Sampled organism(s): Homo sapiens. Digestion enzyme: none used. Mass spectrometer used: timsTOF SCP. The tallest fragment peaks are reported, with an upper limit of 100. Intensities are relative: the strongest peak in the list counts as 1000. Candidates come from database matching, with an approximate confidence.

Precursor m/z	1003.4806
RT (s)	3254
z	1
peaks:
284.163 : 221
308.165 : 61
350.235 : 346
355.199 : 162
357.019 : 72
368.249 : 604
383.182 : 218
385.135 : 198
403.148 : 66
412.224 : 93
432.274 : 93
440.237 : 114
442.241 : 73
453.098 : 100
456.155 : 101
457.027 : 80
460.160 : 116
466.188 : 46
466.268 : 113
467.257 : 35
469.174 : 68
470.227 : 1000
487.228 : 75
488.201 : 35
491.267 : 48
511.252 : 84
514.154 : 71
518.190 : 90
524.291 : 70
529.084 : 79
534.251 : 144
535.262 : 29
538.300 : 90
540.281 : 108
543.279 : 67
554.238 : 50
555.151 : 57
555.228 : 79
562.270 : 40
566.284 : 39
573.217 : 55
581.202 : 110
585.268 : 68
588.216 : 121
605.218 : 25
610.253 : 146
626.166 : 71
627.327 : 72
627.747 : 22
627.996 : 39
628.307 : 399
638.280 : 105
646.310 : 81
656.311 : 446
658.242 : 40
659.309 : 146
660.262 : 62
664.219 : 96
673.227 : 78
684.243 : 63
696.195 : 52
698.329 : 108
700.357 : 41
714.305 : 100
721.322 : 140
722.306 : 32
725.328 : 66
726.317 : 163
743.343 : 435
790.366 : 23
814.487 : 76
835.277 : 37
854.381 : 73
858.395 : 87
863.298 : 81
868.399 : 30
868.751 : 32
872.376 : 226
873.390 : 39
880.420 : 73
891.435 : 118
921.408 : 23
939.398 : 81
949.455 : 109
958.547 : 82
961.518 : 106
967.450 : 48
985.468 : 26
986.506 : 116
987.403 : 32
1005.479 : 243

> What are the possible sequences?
{"SPVADWSEL": "99%"}

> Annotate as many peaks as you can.
b5 at 470.23, b6 at 656.31, b7 at 743.34, a6 at 628.31, b8 at 872.38, b3 at 284.16, b4 at 355.20, y4 at 534.25, b6-H2O at 638.28, internal DWSE at 518.19, b8-H2O at 854.38, b7-H2O at 725.33, b8 isotope at 873.39, y4 isotope at 535.26, p-H2O at 985.47

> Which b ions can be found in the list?
b3, b4, b5, b6, b7 and b8.